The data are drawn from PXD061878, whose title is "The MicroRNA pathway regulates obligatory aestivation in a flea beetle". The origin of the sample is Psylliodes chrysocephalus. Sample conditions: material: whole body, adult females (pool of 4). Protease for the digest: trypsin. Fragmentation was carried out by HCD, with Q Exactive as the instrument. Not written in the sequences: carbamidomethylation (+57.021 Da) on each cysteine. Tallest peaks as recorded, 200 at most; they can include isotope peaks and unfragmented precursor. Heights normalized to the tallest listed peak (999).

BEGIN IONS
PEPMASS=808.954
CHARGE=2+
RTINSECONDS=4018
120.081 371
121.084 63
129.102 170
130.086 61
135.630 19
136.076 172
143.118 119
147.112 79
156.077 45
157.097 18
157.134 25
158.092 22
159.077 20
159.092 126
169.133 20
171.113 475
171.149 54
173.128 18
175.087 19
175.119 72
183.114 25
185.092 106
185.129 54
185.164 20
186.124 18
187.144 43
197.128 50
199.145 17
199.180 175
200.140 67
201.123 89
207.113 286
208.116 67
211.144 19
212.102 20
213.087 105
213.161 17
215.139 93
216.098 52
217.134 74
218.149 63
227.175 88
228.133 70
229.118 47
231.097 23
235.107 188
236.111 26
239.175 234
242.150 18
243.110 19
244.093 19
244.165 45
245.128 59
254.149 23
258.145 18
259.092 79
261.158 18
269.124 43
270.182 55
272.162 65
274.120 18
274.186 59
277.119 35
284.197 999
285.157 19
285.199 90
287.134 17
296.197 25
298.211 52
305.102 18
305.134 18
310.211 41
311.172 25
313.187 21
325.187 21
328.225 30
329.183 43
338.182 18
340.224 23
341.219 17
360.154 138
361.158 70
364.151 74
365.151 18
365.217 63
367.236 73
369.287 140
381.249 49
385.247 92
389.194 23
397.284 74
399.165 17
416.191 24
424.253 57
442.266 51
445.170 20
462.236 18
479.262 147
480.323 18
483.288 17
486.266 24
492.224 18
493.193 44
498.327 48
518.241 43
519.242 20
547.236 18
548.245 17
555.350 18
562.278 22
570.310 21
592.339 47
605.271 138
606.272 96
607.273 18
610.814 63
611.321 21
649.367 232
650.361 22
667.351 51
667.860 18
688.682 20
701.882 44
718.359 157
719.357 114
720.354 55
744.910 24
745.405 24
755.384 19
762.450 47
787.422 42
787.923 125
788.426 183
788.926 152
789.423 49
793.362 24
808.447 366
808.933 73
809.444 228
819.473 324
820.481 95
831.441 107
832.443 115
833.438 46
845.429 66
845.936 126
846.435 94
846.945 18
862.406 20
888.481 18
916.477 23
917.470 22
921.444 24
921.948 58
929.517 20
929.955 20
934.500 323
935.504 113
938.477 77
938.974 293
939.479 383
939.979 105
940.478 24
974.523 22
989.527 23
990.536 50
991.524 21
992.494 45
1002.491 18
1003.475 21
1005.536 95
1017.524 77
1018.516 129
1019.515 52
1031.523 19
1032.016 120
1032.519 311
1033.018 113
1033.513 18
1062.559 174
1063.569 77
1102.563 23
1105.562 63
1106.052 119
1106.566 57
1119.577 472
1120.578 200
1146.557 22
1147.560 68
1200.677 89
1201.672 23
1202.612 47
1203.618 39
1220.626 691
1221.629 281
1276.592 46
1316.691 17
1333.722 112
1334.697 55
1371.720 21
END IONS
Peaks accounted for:
120.081  immonium F
121.084  immonium F+i
129.102  y1-H2O
130.086  y1-NH3
143.118  a2
147.112  y1
157.134  AL-CO internal
159.077  TG internal
171.113  b2
185.129  AL internal
187.144  IT-CO internal
197.128  IT-H2O internal
199.180  LI-CO internal
200.140  y2-H2O
201.123  y2-NH3
215.139  IT internal
216.098  TGG internal
218.149  y2
227.175  LI internal
228.133  LN internal
244.093  GAN[Deamidated] internal
254.149  ITG-H2O internal
272.162  ITG internal
284.197  b3
285.157  GLN internal
285.199  b3+i
287.134  TGGA internal
298.211  ALI internal
310.211  LIT-H2O internal
328.225  LIT internal
329.183  ITGG internal
341.219  GIGL internal
365.217  y3
369.287  a4
385.247  LITG internal
397.284  b4
462.236  y4-NH3
479.262  y4
480.323  b5-H2O
498.327  b5
555.350  b6
592.339  y5
610.814  y13^2
611.321  y13^2+i
649.367  y6
667.351  y14^2
762.450  y7
819.473  y8
820.481  y8+i
934.500  y9
935.504  y9+i
1005.536  y10
1062.559  y11
1063.569  y11+i
1102.563  y12-NH3
1119.577  y12
1120.578  y12+i
1202.612  y13-H2O
1203.618  y13-H2O+i
1220.626  y13
1221.629  y13+i
1316.691  y14-NH3
1333.722  y14
Leading candidate: VALITGGAN[Deamidated]GIGLNFAK
Probability correct: 99%
Runners-up: nothing close
Mods: deamidation on N9
Elemental formula: C73H121N19O22
Calculated monoisotopic mass: 1615.8934 Da
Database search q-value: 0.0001
Protein match: 15-hydroxyprostaglandin dehydrogenase [NAD(+)]-like (PSYICH_LOCUS15157, A0A9P0GGX6)
Organism: Psylliodes chrysocephalus
Measured neutral mass: 1615.893 Da
Order not shown by the fragments: V1-A2